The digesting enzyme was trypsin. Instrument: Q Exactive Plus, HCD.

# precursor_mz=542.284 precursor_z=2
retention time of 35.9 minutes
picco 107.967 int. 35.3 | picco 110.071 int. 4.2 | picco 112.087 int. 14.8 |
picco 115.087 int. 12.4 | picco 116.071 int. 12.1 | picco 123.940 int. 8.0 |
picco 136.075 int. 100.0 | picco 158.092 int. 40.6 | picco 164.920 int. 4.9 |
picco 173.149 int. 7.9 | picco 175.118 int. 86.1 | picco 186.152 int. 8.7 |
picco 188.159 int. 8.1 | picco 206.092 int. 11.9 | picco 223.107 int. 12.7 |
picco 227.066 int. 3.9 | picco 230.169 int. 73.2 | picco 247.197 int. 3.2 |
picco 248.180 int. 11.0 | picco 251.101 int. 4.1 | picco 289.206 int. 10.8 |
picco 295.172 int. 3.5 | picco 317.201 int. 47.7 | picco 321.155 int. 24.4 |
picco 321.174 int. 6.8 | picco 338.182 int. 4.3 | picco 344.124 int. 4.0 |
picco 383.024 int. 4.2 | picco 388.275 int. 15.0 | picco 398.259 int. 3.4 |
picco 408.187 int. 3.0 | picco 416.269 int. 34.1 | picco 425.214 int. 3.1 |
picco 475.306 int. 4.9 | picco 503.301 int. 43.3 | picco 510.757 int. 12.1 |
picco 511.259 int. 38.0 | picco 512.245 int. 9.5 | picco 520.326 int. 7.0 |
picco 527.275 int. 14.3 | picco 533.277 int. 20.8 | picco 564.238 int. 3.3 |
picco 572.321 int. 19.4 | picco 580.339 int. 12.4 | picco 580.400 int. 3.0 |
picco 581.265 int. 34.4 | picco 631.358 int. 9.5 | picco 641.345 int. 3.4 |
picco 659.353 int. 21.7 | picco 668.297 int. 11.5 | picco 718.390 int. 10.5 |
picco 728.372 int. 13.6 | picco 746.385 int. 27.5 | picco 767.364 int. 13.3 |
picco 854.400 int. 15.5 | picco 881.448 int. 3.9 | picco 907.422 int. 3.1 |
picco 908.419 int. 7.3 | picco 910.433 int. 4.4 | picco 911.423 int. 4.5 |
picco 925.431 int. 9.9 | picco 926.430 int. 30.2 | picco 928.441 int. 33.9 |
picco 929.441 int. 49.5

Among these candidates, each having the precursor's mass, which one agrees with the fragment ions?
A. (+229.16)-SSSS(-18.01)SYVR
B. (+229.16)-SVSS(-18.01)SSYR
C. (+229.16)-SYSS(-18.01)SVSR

Selected: B, (+229.16)-SVSS(-18.01)SSYR. How many b and y ions match? 3 for A, 13 for B and 3 for C.

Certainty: good, 85%
What each peak is: Imm-R-17 at 112.087 | Imm-Y at 136.075 | y1-17 at 158.092 | y1 at 175.118 | internal-SY-28 at 223.107 | whole tag at 230.169 | internal-SY at 251.101 | a1 at 289.206 | b1 at 317.201 | y2-17 at 321.155 | y2 at 338.182 | a2 at 388.275 | b2-18 at 398.259 | y3-17 at 408.187 | b2 at 416.269 | y3 at 425.214 | a3 at 475.306 | b3 at 503.301 | y4 at 512.245 | precursor-18^2+ at 533.277 | y5-17 at 564.238 | b4 at 572.321 | y5 at 581.265 | a5 at 631.358 | b5-18 at 641.345 | b5 at 659.353 | y6 at 668.297 | a6 at 718.390 | b6-18 at 728.372 | b6 at 746.385 | y7 at 767.364